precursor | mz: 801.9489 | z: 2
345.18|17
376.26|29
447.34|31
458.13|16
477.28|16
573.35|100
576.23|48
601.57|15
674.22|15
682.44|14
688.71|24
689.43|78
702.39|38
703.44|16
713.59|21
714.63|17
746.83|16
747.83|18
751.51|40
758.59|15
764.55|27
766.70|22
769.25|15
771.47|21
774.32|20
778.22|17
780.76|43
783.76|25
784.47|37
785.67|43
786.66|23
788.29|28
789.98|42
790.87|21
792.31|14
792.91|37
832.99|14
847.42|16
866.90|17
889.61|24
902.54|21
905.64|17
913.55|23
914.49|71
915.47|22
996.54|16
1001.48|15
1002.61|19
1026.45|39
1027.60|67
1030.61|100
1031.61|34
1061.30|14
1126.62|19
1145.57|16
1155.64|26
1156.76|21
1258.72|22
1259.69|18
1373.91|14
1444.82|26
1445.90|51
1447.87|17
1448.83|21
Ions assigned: 477.28 y5; 576.23 y6; 689.43 y7; 1030.61 y10; 1145.57 y11; 1258.72 y12; 345.18 b1; 573.35 b3; 702.39 b4; 914.49 b6; 1027.60 b7; 1126.62 b8; 771.47 y8-NH3; 792.91 parent-H2O^2; 703.44 b4 iso1; 915.47 b6 iso1; 1031.61 y10 iso1; 1259.69 y12 iso1
Sequences that fit:
  [TMT6plex]-DIDEIVLVGGSTR | 99%
PTMs: a TMT 6/10/11-plex tag on the N-terminus
Mass error: +0.3 ppm
Intensity explained: 41%
Cleavages seen: 7 of 12
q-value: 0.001
Source protein: Endoplasmic reticulum chaperone BiP (HSPA5, P11021)
Position in protein: 355-367
Neutral mass: 1601.883 Da
Specificity: one end was not made by the enzyme
Residues whose order the peaks leave open: I5-V6, G9-R13

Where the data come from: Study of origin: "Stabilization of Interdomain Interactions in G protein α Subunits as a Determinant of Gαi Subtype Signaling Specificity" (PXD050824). This one is from Homo sapiens. Proximity-labeling proteomics compared the interaction partners of the closely related G protein subunits Gαi1 and Gαi2 to explain why Gαi1 engages targets such as PDZ-RhoGEF more strongly. Labeled proteins were digested on bead, multiplexed with TMT 11-plex and fractionated, so each run mixes all conditions. Proteins were subjected to digestion with trypsin. Instrument = Orbitrap Fusion; fragmentation = CID. The fragment scans are low resolution (about ±0.5 m/z).